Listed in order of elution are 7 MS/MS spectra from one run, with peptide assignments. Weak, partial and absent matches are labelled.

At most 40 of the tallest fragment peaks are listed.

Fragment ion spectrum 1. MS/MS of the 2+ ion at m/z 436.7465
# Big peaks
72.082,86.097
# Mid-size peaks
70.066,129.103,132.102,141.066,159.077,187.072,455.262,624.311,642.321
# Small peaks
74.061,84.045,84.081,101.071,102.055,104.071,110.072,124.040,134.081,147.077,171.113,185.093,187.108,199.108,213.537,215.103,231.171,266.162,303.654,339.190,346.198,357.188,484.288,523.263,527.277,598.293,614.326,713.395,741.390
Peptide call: unidentified

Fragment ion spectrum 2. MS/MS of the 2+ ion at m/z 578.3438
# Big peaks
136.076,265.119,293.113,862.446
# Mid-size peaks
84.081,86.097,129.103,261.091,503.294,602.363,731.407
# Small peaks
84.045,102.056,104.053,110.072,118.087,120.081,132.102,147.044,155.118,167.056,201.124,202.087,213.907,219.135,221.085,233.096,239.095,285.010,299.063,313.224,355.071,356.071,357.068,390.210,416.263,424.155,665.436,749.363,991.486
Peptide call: KLAPALATGNTV (fairly confident)
Theoretical neutral mass: 1154.6659 Da
Error: +6.2 ppm
Explained intensity: 9%
Peak assignments:
- y1, 118.087
- y2, 219.135
- b3, 313.224
- b7, 665.436
- y2-H2O, 201.124
- immonium K-NH3, 84.081
- immonium L/I, 86.097
Probable co-eluting peptide: YEMEVSQRL (2+), giving y1 132.102, b2 293.113, y3 416.263, b3 424.155, y4 503.294, y5 602.363, y6 731.407, y7 862.446, y8 991.486

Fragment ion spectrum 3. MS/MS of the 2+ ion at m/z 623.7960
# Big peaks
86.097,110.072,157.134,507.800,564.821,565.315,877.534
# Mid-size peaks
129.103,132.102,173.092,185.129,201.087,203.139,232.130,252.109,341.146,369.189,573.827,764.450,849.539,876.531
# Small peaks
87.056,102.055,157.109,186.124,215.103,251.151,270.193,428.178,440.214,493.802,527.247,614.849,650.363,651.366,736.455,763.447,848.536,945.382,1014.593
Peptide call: AESTESPENVAL (fairly confident)
Theoretical neutral mass: 1245.5725 Da
Error: +4.0 ppm
Explained intensity: 23%
Peak assignments:
- y1, 132.102
- y2, 203.139
- b2, 201.087
- b9, 945.382
- y2-H2O, 185.129
- a2, 173.092
- immonium L/I, 86.097
- immonium N, 87.056
- immonium E, 102.055
Probable co-eluting peptide: RLPPEGILHNV (2+), giving y2 232.130, b2 270.193, y3 369.189, b6 650.363, b7 763.447, b8 876.531

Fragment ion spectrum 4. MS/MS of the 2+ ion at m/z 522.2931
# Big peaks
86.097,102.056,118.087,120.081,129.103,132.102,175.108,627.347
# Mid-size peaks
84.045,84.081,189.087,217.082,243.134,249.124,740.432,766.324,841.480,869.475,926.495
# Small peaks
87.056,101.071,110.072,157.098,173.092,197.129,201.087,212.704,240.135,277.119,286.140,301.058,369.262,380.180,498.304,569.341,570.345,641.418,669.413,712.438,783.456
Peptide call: RVLEELEGV (fairly confident)
Theoretical neutral mass: 1042.5659 Da
Error: +5.5 ppm
Explained intensity: 59%
Peak assignments:
- y1, 118.087
- y2, 175.108
- b3, 369.262
- b4, 498.304
- b5, 627.347
- b6, 740.432
- b7, 869.475
- b8, 926.495
- y2-H2O, 157.098
- y3-H2O, 286.140
- a6, 712.438
- a7, 841.480
- internal-LE, 243.134
- immonium E-H2O, 84.045
- immonium L/I, 86.097
- immonium E, 102.056

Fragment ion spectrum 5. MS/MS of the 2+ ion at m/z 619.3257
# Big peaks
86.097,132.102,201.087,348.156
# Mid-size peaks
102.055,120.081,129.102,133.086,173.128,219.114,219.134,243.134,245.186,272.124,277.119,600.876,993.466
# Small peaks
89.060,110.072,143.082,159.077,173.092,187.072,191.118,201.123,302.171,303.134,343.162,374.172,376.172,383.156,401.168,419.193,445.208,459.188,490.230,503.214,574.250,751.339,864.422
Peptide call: QEHQVELELL (leaning); else TISREYNELL (doubtful)
More than one sequence is compatible with the scan.
Peak assignments for the first candidate:
- y1, 132.102
- y2, 245.186
- b6, 751.339
- b6^2, 376.172
- b7, 864.422
- b8, 993.466
- immonium L/I, 86.097
- immonium E, 102.055
- immonium H, 110.072

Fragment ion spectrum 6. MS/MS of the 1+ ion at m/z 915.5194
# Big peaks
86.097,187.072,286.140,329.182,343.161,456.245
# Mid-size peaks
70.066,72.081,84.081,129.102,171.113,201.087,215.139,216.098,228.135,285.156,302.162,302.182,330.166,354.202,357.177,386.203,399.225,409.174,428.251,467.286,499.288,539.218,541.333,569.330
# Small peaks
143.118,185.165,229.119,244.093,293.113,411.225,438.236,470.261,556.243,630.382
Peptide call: GEVIGINTL (confident)
Theoretical neutral mass: 914.5073 Da
Error: +5.3 ppm
Explained intensity: 55%
Peak assignments:
- y6, 630.382
- b2, 187.072
- b3, 286.140
- b4, 399.225
- b5, 456.245
- b6, 569.330
- y2-H2O, 215.139
- y3-H2O, 329.182
- y5-H2O, 499.288
- b5-H2O, 438.236
- a5, 428.251
- a6, 541.333
- internal-GIN, 285.156
- internal-GINT, 386.203
- immonium V, 72.081
- immonium L/I, 86.097

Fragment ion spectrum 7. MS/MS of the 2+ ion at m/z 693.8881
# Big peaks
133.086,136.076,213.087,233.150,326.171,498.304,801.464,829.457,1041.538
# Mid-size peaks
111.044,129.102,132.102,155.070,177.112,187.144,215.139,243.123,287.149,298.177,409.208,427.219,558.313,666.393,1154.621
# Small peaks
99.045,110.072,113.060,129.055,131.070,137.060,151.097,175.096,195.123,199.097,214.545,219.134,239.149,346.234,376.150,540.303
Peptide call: RILDPAYPDITL (confident)
Theoretical neutral mass: 1385.7555 Da
Error: +4.5 ppm
Explained intensity: 65%
Peak assignments:
- y1, 132.102
- y2, 233.150
- y3, 346.234
- y5, 558.313
- b4, 498.304
- b6, 666.393
- b7, 829.457
- b9, 1041.538
- b10, 1154.621
- y2-H2O, 215.139
- y5-H2O, 540.303
- a7, 801.464
- internal-DP, 213.087
- internal-LDP, 326.171
- internal-YPD, 376.150
- internal-PDIT, 427.219
- immonium Y, 136.076

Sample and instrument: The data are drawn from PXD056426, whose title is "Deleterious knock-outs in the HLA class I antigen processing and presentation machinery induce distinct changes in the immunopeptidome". Taxon: Homo sapiens. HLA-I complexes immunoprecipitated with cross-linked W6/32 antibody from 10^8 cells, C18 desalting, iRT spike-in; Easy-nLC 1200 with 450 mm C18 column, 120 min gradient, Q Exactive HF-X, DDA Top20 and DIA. Recorded for this sample: strain: HAP1; material: cultured cells; extract: HLA class I immunopeptides (W6/32 immunoprecipitation). The peptides under study were measured in the absence of a protease digestion step. The technique used to fragment the peptides was HCD.